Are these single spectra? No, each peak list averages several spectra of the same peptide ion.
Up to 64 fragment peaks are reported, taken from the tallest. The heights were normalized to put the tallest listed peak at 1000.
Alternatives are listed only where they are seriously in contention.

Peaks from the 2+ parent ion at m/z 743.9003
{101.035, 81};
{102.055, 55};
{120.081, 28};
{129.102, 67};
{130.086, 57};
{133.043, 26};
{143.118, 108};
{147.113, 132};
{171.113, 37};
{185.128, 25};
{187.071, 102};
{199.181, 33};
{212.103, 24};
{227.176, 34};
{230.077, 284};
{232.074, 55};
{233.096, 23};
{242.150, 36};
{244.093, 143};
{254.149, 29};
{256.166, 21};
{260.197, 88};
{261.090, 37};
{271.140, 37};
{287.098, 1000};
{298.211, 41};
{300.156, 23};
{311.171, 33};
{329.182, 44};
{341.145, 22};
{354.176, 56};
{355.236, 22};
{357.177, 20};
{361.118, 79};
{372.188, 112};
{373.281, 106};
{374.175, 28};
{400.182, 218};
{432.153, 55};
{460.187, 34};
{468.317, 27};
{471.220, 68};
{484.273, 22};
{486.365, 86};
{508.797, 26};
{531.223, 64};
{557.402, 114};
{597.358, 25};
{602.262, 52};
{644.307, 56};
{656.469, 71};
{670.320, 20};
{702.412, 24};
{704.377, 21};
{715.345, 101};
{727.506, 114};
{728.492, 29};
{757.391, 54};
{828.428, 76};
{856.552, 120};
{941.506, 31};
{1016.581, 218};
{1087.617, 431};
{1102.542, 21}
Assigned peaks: 101.035 (b1); 102.055 (Imm-E); 129.102 (y1-H2O); 130.086 (y1-NH3); 133.043 (Imm-C(cam)); 143.118 (int(GI-CO)); 147.113 (y1); 171.113 (int(GI)); 185.128 (int(IA)); 187.071 (int(EG)); 199.181 (int(LL-CO)); 227.176 (int(LL)); 230.077 (b2); 232.074 (int(AC[+57.0215])); 242.150 (int(GIA)); 260.197 (y2); 287.098 (b3); 298.211 (int(ALL)); 300.156 (int(EGI)); 355.236 (int(AVAL)); 361.118 (int(AC[+57.0215]E)); 372.188 (a4); 373.281 (y3); 400.182 (b4); 432.153 (int(AC[+57.0215]EA)); 460.187 (int(C[+57.0215]EAV)); 471.220 (b5); 486.365 (y4); 508.797 (y9++); 557.402 (y5); 656.469 (y6); 727.506 (y7); 856.552 (y8); 1016.581 (y9); 1087.617 (y10)
Rank 1: [+43.0058]-GEGIAC[+57.0215]EAVALLIK (0.99)
PTMs: carbamylation on the N-terminus and carbamidomethylation on C6
Matched intensity: 78%
Cleavages seen: 13 of 13
Protein: 2-C-methyl-D-erythritol 2,4-cyclodiphosphate synthase (ispF, P62617)
Position in protein: 143-156

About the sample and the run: Origin (species): Escherichia coli. How were the ions fragmented? By HCD.